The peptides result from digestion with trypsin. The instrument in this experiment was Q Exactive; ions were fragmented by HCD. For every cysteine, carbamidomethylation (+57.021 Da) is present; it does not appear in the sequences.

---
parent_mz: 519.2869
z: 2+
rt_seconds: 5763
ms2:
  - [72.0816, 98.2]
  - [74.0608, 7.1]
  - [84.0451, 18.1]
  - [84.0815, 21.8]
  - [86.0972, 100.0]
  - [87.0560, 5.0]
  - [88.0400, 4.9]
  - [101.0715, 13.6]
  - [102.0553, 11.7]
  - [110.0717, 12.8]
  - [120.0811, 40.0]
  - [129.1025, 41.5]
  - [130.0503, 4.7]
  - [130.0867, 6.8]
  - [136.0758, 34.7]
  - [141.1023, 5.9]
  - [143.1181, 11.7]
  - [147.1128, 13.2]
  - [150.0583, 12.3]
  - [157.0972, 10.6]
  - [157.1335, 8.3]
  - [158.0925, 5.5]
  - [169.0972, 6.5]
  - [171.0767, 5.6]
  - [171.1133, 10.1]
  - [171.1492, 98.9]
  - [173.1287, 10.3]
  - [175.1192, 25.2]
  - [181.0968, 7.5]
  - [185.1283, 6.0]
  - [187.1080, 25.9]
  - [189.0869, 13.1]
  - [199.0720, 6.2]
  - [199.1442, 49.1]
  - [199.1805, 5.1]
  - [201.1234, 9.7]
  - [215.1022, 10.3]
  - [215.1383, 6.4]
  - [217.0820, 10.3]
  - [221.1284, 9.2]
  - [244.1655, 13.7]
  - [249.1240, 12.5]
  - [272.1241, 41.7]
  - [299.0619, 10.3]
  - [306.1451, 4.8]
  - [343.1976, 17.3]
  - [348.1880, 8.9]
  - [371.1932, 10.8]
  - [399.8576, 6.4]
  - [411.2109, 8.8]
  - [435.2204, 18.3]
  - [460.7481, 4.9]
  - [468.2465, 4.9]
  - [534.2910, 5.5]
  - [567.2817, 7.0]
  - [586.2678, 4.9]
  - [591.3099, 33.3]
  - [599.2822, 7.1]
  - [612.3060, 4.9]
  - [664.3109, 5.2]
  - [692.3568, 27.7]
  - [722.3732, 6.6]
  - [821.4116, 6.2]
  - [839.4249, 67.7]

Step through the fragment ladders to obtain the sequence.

A neutral mass of 1036.559 Da follows from the precursor at m/z 519.2869 with charge 2+.

y ladder from the C-terminus, baseline water + proton = 19.018:
y1 147.1128: +128.0950 = K
y? 348.1880: +201.0752 = tentatively N + S, order unknown
y? 435.2204: +87.0324 = S
y? 534.2910: +99.0706 = V
y? 591.3099: +57.0189 = G
y? 692.3568: +101.0469 = T
y? 839.4249: +147.0681 = F
From the final y ion to the whole peptide (MH+): 198.14 = possibly V + V

Sequence with mass gaps: [198.14 Da]FTGVS[201.0752 Da]K.

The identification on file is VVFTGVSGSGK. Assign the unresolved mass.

198.14: VV, 198.137 by calculation
201.0752: GSG, 201.075 by calculation
The whole peptide comes to 1036.555 Da, against 1036.559 measured.

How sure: confident, 99%
Labelled peaks:
| m/z | ion |
|---|---|
| 72.0816 | V immonium |
| 74.0608 | T immonium |
| 84.0815 | K-NH3 immonium |
| 120.0811 | F immonium |
| 129.1025 | y1-H2O |
| 130.0867 | y1-NH3 |
| 147.1128 | y1 |
| 157.0972 | int. GV |
| 171.1492 | a2 |
| 187.1080 | y2-NH3 |
| 199.1442 | b2 |
| 221.1284 | int. FT-CO |
| 249.1240 | int. FT |
| 306.1451 | int. FTG |
| 348.1880 | y4 |
| 411.2109 | y9-H2O²⁺ |
| 435.2204 | y5 |
| 460.7481 | y10-H2O²⁺ |
| 534.2910 | y6 |
| 591.3099 | y7 |
| 692.3568 | y8 |
| 821.4116 | y9-H2O |
| 839.4249 | y9 |